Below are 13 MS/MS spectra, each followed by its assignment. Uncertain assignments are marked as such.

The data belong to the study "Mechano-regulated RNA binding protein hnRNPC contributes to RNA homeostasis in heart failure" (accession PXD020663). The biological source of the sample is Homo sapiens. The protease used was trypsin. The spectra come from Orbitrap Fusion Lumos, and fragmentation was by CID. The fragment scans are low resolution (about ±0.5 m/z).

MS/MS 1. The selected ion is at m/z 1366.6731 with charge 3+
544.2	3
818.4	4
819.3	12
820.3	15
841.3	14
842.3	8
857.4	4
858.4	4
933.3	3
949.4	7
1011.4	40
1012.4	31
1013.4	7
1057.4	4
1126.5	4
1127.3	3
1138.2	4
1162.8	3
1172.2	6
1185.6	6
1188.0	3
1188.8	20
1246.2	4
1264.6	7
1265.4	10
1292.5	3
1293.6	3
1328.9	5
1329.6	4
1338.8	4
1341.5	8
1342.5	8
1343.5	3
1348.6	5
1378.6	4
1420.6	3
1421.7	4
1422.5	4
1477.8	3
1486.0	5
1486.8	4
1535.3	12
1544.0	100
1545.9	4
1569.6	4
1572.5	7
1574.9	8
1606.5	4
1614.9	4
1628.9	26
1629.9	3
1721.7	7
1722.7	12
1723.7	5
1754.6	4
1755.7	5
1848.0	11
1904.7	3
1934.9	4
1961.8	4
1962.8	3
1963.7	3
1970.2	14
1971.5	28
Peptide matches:
1) [+304.2071]-VSEEAESQQQWDTSK[+304.2071]GEQVSQN[+0.9840]GLPAEQGSPR isolated at M+2 [fairly high, 90%]
Ions assigned: 544.2 -> y5 | 841.3 -> y8 | 1011.4 -> y10 | 1126.5 -> y11 | 1341.5 -> y13 | 1754.6 -> y17 | 1188.0 -> y20++ | 1338.8 -> y22++ | 820.3 -> b5 | 949.4 -> b6 | 1292.5 -> b9 | 1420.6 -> b10 | 1606.5 -> b11 | 1721.7 -> b12 | 1421.7 -> b20++ | 1329.6 -> y22-H2O++ | 842.3 -> y8 isotope | 1012.4 -> y10 isotope | 1127.3 -> y11 isotope | 1293.6 -> b9 isotope | 1342.5 -> y13 isotope | 1755.7 -> y17 isotope

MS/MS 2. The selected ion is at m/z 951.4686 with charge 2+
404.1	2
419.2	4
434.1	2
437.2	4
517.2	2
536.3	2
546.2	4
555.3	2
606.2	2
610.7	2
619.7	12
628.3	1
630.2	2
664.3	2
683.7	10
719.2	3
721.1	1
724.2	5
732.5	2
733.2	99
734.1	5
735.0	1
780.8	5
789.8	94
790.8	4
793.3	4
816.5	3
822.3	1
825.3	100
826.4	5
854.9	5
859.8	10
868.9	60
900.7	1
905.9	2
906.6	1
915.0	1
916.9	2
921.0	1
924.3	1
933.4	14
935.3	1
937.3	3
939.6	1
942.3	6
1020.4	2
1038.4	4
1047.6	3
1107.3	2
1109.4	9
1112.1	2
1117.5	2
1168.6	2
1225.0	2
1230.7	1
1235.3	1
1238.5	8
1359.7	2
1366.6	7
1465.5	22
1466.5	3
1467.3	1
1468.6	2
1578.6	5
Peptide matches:
1) [+304.2071]-ETADTDTAEQVIASF [fairly high, 90%]
Ions assigned: 437.2 -> y4 | 536.3 -> y5 | 664.3 -> y6 | 793.3 -> y7 | 937.3 -> b6 | 1038.4 -> b7 | 1109.4 -> b8 | 1238.5 -> b9 | 1366.6 -> b10 | 1465.5 -> b11 | 1578.6 -> b12 | 419.2 -> y4-H2O | 517.2 -> b2-H2O | 1020.4 -> b7-H2O | 942.3 -> prec-H2O++ | 1466.5 -> b11 isotope

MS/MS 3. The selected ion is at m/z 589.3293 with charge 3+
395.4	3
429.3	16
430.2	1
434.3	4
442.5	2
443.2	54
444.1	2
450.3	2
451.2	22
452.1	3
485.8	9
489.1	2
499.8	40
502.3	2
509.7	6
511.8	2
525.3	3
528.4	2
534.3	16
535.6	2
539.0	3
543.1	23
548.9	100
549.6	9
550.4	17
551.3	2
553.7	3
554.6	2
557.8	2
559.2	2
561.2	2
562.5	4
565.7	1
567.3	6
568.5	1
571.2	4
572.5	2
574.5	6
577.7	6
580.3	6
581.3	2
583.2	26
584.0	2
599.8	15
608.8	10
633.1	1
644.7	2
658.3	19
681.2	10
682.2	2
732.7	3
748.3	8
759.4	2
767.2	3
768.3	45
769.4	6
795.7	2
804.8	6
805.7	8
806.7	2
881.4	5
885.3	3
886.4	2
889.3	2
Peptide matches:
1) [+304.2071]-EAQN[+0.9840]HISMVK[+304.2071] [fairly high, 95%]
Ions assigned: 451.2 -> y1 | 550.4 -> y2 | 681.2 -> y3 | 768.3 -> y4 | 881.4 -> y5 | 509.7 -> y6++ | 567.3 -> y7++ | 748.3 -> b4 | 885.3 -> b5 | 443.2 -> b5++ | 499.8 -> b6++ | 543.1 -> b7++ | 608.8 -> b8++ | 534.3 -> b7-H2O++ | 599.8 -> b8-H2O++ | 583.2 -> prec-H2O+++ | 452.1 -> y1 isotope | 551.3 -> y2 isotope | 682.2 -> y3 isotope | 769.4 -> y4 isotope | 886.4 -> b5 isotope

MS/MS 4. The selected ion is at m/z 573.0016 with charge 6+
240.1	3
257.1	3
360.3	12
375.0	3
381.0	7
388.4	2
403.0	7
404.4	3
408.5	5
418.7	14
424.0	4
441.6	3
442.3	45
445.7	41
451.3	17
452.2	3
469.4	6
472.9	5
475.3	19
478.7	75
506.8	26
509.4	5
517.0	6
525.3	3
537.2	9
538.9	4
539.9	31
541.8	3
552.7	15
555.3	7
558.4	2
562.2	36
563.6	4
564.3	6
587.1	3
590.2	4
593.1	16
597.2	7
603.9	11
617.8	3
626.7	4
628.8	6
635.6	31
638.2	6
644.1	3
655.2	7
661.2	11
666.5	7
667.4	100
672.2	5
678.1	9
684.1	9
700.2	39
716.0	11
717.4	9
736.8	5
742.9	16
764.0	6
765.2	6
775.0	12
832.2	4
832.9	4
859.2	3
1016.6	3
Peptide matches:
1) [+304.2071]-VK[+304.2071]LEQQVDDLEGSLEQEK[+304.2071]K[+304.2071] isolated at M+1 [high, 99%]
Ions assigned: 451.3 -> y1 | 442.3 -> y2++ | 506.8 -> y3++ | 635.6 -> y5++ | 552.7 -> y9+++ | 667.4 -> y12+++ | 700.2 -> y13+++ | 742.9 -> y14+++ | 404.4 -> b1 | 418.7 -> b2++ | 475.3 -> b3++ | 539.9 -> b4++ | 603.9 -> b5++ | 717.4 -> b7++ | 775.0 -> b8++ | 452.2 -> y1 isotope

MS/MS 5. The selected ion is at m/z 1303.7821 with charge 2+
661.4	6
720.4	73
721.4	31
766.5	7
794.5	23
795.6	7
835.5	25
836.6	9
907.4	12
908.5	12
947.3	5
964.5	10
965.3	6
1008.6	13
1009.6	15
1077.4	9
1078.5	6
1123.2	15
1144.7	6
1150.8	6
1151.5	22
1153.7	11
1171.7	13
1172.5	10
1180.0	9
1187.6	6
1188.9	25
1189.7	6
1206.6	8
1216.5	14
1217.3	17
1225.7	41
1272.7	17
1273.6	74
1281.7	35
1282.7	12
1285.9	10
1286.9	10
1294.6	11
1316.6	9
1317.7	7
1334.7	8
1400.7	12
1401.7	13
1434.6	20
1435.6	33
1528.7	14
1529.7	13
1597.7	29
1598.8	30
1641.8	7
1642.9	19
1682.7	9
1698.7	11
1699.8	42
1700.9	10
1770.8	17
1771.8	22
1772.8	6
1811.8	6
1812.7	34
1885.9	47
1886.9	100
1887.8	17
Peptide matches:
1) [+304.2071]-GK[+304.2071]LTYTQQ[+0.9840]LEDLK[+304.2071]R [medium, 65%]
2) [+304.2071]-GK[+304.2071]LTYTQQLEDLK[+304.2071]R isolated at M+1 [very low, 15%]
3) [+304.2071]-GK[+304.2071]LTYTQ[+0.9840]QLEDLK[+304.2071]R [very low, 5%]
Deamidation and a 13C precursor both add about 1 Da.
Ions assigned (top candidate): 720.4 -> y3 | 835.5 -> y4 | 964.5 -> y5 | 1077.4 -> y6 | 1206.6 -> y7 | 1334.7 -> y8 | 1435.6 -> y9 | 1598.8 -> y10 | 1699.8 -> y11 | 1812.7 -> y12 | 1123.2 -> y13++ | 794.5 -> b2 | 907.4 -> b3 | 1008.6 -> b4 | 1171.7 -> b5 | 1272.7 -> b6 | 1400.7 -> b7 | 1642.9 -> b9 | 1771.8 -> b10 | 1886.9 -> b11 | 947.3 -> y5-NH3 | 1316.6 -> y8-H2O | 1682.7 -> y11-NH3 | 1153.7 -> b5-H2O | 766.5 -> a2 | 1294.6 -> prec-H2O++ | 721.4 -> y3 isotope | 795.6 -> b2 isotope | 836.6 -> y4 isotope | 1078.5 -> y6 isotope | 1401.7 -> b7 isotope | 1700.9 -> y11 isotope | 1772.8 -> b10 isotope | 1887.8 -> b11 isotope

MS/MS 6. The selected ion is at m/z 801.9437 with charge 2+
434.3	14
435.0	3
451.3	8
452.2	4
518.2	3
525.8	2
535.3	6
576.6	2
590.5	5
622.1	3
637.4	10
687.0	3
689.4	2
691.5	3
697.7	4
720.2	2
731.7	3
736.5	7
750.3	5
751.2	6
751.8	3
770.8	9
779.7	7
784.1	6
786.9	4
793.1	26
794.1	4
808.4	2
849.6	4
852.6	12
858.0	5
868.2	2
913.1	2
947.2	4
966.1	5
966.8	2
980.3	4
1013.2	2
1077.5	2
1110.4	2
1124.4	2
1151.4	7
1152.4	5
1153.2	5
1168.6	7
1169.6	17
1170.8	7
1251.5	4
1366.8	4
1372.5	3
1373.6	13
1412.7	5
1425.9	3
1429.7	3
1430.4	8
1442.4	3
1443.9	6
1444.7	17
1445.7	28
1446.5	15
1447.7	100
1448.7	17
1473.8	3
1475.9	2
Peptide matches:
1) [+304.2071]-ETSQTNWK[+304.2071] isolated at M+1 [high, 99%]
Ions assigned: 451.3 -> y1 | 637.4 -> y2 | 852.6 -> y4 | 1168.6 -> y7 | 434.3 -> b1 | 535.3 -> b2 | 750.3 -> b4

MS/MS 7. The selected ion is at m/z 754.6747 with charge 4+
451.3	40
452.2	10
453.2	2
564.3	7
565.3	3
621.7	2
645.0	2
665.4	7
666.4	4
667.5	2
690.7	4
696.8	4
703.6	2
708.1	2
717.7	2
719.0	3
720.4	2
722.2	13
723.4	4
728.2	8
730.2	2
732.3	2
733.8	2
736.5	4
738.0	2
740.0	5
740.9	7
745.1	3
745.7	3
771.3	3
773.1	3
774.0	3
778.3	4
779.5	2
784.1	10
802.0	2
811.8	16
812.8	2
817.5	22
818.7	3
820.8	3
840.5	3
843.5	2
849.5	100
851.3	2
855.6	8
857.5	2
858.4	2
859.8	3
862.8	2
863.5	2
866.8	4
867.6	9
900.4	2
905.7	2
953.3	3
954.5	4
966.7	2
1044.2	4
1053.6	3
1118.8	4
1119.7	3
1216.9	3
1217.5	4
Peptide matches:
1) [+304.2071]-DIRPSDITQITSTPTSSMLTIK[+304.2071] isolated at M+2 [medium, 75%]
Ions assigned: 451.3 -> y1 | 564.3 -> y2 | 665.4 -> y3 | 778.3 -> y4 | 722.2 -> b10++ | 855.6 -> b5-H2O | 452.2 -> y1 isotope | 565.3 -> y2 isotope | 666.4 -> y3 isotope | 779.5 -> y4 isotope

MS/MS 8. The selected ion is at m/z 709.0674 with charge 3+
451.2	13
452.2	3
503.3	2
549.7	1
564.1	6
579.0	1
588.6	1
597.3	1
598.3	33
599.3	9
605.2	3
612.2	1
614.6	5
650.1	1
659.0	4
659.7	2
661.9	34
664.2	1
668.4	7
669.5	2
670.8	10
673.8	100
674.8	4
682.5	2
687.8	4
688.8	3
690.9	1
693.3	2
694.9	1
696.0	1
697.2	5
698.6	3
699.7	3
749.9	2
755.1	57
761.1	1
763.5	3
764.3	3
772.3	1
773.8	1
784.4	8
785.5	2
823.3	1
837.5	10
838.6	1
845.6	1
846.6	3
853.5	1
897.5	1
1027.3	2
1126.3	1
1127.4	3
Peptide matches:
1) [+304.2071]-YGSETGQVTISVFK[+304.2071] isolated at M+1 [fairly high, 90%]
Ions assigned: 451.2 -> y1 | 598.3 -> y2 | 697.2 -> y3 | 784.4 -> y4 | 670.8 -> b10++ | 837.5 -> b13++ | 661.9 -> b10-H2O++ | 755.1 -> b12-H2O++ | 452.2 -> y1 isotope | 599.3 -> y2 isotope | 785.5 -> y4 isotope

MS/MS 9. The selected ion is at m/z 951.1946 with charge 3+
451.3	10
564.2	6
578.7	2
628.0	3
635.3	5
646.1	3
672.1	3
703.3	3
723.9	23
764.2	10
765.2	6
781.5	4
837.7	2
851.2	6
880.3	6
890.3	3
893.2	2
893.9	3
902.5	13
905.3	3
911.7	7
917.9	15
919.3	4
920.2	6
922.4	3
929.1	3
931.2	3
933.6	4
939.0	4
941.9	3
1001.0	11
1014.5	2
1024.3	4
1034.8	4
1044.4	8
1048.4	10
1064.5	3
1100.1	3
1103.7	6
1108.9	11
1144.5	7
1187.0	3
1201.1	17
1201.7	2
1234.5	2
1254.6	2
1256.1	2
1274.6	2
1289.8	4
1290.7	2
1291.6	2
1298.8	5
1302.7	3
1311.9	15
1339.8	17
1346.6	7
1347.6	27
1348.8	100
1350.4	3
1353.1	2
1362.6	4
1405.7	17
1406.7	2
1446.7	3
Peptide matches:
1) [+304.2071]-LK[+100.0160]GTEDELDK[+304.2071]YSEALK[+304.2071] [fairly high, 90%]
Ions assigned: 451.3 -> y1 | 564.2 -> y2 | 635.3 -> y3 | 764.2 -> y4 | 1014.5 -> y6 | 1446.7 -> y7 | 723.9 -> y7++ | 781.5 -> y8++ | 902.5 -> y10++ | 1103.7 -> y14++ | 1048.4 -> b6 | 1405.7 -> b9 | 1001.0 -> b11++ | 1044.4 -> b12++ | 1108.9 -> b13++ | 1144.5 -> b14++ | 1201.1 -> b15++ | 1406.7 -> b9 isotope

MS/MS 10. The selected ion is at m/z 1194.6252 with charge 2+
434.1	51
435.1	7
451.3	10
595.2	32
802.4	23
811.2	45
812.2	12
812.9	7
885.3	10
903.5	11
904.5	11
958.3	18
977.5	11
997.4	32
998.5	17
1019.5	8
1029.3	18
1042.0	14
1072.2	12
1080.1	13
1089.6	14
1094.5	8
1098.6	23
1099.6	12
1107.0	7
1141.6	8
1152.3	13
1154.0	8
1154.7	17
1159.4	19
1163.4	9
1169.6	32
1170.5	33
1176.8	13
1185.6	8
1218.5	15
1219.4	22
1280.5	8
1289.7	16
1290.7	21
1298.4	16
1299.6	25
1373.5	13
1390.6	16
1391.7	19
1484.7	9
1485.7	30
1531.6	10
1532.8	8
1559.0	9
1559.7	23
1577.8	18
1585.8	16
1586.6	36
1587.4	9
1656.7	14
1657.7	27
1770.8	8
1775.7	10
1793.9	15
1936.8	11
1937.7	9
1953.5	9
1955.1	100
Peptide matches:
1) [+304.2071]-EPSLATWEATWSEGSK[+304.2071] isolated at M+1 [high, 99%]
Ions assigned: 451.3 -> y1 | 595.2 -> y3 | 811.2 -> y5 | 997.4 -> y6 | 1098.6 -> y7 | 1169.6 -> y8 | 1298.4 -> y9 | 1484.7 -> y10 | 1585.8 -> y11 | 1656.7 -> y12 | 977.5 -> y15++ | 434.1 -> b1 | 802.4 -> b5 | 903.5 -> b6 | 1089.6 -> b7 | 1218.5 -> b8 | 1289.7 -> b9 | 1390.6 -> b10 | 1936.8 -> b15 | 1280.5 -> y9-H2O | 885.3 -> b6-H2O or y13++ | 435.1 -> b1 isotope | 812.2 -> y5 isotope | 998.5 -> y6 isotope | 1099.6 -> y7 isotope | 1937.7 -> b15 isotope

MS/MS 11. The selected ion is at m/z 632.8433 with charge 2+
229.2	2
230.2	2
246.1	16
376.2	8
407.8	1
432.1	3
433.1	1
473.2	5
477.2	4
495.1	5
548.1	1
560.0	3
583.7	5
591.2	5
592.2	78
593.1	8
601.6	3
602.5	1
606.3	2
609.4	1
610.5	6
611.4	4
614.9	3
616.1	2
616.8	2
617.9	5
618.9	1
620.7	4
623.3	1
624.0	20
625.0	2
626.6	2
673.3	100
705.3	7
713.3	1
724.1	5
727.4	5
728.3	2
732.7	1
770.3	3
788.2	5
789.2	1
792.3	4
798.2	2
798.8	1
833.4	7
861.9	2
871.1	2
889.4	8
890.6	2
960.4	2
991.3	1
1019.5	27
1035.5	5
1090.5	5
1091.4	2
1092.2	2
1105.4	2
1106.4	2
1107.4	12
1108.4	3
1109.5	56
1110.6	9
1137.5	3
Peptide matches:
1) [+304.2071]-ATN[+0.9840]LQGEAR [high, 99%]
Ions assigned: 246.1 -> y2 | 432.1 -> y4 | 673.3 -> y6 | 889.4 -> y8 | 376.2 -> b1 | 477.2 -> b2 | 592.2 -> b3 | 705.3 -> b4 | 833.4 -> b5 | 1019.5 -> b7 | 1090.5 -> b8 | 770.3 -> y7-H2O | 624.0 -> prec-H2O++ | 593.1 -> b3 isotope | 1091.4 -> b8 isotope

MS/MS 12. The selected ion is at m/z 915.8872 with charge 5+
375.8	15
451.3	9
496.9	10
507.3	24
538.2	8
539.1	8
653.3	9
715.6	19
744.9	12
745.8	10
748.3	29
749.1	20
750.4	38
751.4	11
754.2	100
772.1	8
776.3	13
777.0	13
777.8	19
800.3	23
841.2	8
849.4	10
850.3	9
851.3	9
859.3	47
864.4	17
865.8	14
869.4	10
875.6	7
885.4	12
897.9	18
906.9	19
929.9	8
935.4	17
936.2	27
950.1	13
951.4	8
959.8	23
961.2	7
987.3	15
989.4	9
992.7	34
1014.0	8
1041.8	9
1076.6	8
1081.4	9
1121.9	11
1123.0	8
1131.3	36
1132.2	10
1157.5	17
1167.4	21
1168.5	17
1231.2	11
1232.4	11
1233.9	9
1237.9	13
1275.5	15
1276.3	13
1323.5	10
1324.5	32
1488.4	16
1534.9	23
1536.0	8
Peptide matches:
1) [+304.2071]-LTVAGGAISK[+304.2071]PLTDQTVAESQEAVFEC[+57.0215]EVANPDSK[+304.2071] isolated at M+1 [high, 99%]
Ions assigned: 451.3 -> y1 | 538.2 -> y2 | 653.3 -> y3 | 750.4 -> y4 | 375.8 -> y4++ | 864.4 -> y5 | 935.4 -> y6 | 1323.5 -> y9 | 800.3 -> y11++ | 885.4 -> y13++ | 950.1 -> y14++ | 1014.0 -> y15++ | 1121.9 -> y17++ | 1157.5 -> y18++ | 1534.9 -> y25++ | 754.2 -> b10++ | 859.3 -> b12++ | 1131.3 -> b17++ | 1231.2 -> b19++ | 1488.4 -> b24++ | 751.4 -> y4 isotope

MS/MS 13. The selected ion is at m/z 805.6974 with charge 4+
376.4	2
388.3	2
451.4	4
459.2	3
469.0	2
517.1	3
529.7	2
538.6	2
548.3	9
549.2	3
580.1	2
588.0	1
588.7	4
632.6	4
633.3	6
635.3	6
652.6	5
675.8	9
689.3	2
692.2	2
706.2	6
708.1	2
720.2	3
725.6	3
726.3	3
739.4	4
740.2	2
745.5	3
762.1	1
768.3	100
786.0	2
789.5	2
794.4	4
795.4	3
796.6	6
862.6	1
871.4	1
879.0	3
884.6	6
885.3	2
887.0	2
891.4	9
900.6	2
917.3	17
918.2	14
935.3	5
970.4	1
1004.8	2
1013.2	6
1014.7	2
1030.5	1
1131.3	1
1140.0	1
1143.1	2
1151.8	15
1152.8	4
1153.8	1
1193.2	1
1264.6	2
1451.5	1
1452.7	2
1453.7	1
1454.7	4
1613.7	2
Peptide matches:
1) [+304.2071]-ASQDVSTTVAWYQQK[+304.2071]PGQSPK[+304.2071] isolated at M+1 [high, 99%]
Ions assigned: 451.4 -> y1 | 548.3 -> y2 | 635.3 -> y3 | 917.3 -> y6 | 459.2 -> y6++ | 675.8 -> y7++ | 739.4 -> y8++ | 652.6 -> y11+++ | 706.2 -> b4 | 1264.6 -> b10 | 1613.7 -> b12 | 935.3 -> b14++ | 1151.8 -> b15++ | 768.3 -> b15+++ | 745.5 -> y4-H2O | 549.2 -> y2 isotope